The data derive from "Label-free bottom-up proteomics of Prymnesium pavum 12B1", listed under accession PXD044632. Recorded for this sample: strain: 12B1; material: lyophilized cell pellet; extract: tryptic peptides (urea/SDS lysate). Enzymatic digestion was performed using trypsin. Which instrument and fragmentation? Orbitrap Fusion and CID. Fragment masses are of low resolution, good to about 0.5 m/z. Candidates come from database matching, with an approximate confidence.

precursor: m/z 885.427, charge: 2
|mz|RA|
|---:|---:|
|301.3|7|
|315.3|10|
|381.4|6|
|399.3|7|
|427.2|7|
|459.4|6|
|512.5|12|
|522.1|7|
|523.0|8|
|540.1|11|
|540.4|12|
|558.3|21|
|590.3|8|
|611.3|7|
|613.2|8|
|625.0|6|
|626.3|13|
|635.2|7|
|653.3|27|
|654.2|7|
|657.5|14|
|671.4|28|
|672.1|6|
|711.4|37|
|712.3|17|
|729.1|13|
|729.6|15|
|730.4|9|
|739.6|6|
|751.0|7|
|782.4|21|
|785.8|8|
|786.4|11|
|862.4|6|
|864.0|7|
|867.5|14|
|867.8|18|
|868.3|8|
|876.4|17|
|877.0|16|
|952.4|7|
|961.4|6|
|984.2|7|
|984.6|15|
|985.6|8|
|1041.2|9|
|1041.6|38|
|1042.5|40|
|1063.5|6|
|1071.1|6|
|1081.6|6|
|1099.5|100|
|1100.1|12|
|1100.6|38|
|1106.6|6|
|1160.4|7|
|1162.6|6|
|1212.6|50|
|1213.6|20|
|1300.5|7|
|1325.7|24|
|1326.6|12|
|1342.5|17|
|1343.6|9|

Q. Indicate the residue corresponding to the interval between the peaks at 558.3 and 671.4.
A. Difference 113.1, in line with leucine or isoleucine (L/I) (residue mass 113.1).

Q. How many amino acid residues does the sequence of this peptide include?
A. 19 residues long.

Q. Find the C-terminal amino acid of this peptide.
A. The residue is lysine (K).

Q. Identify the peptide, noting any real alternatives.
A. GSGGGELIDTTATSAAYAK, 0.99

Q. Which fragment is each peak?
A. 381.4 y3, 711.4 y7, 782.4 y8, 984.6 y10, 1099.5 y11, 1212.6 y12, 1325.7 y13, 558.3 b7, 671.4 b8, 786.4 b9, 1160.4 b13, 1081.6 y11-H2O, 427.2 b6-H2O, 653.3 b8-H2O, 1041.6 b12-H2O, 1300.5 b15-H2O, 876.4 precursor-H2O++, 654.2 b8-H2O isotope, 712.3 y7 isotope, 985.6 y10 isotope, 1213.6 y12 isotope, 1326.6 y13 isotope